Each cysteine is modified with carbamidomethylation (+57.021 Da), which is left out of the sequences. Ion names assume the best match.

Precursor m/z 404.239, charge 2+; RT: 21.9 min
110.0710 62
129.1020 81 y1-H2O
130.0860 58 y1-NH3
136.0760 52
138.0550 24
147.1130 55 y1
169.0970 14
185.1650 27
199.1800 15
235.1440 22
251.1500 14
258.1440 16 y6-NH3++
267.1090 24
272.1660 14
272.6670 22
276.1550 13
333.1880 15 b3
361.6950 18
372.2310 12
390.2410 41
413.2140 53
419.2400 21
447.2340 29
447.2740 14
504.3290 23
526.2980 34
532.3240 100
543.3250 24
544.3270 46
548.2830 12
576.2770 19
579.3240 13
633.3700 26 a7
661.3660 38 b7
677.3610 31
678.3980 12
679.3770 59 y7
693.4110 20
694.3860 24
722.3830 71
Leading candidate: KFGSALGK
ID confidence: long shot
Could also be: PALLEHK - long shot
Another sequence also explains some of the peaks.
Neutral mass: 806.463 Da

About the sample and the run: Peptides were generated by digestion with trypsin. Measurements were performed with Q Exactive HF-X as the instrument.